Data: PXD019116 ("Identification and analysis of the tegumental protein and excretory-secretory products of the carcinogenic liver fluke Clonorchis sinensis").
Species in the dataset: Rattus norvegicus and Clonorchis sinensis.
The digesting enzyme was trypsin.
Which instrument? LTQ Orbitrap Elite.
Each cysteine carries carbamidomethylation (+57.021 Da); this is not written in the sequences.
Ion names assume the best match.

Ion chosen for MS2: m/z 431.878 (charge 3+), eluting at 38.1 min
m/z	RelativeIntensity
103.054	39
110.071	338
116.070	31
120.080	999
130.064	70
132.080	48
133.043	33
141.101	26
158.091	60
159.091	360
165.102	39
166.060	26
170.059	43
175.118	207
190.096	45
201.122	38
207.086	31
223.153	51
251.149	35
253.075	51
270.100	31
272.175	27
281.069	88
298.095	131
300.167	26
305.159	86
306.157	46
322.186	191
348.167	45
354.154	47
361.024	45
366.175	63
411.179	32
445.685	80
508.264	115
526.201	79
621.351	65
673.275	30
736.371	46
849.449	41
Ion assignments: 175.118 -> y1 +R | 322.186 -> y2 +F | 508.264 -> y3 +W | 621.351 -> y4 +L | 736.371 -> y5 +D | 849.449 -> y6 +L | 673.275 -> b5 | 158.091 -> y1-NH3 | 305.159 -> y2-NH3 | 223.153 -> int. HL-CO | 251.149 -> int. HL | 270.100 -> int. CH-CO | 272.175 -> int. LW-CO | 298.095 -> int. CH | 300.167 -> int. LW | 366.175 -> int. HLD | 411.179 -> int. CHL | 110.071 -> imm H | 120.080 -> imm F | 133.043 -> imm C(cam) | 159.091 -> imm W
Call: FCHLDLWFR (confidence 0.99)
Modifications: only the fixed ones | Monoisotopic mass: 1292.6124 Da | Bond coverage: 6 of 8 | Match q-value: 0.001 | Observed mass: 1292.612 Da | Stretches of unproven order: F1-H3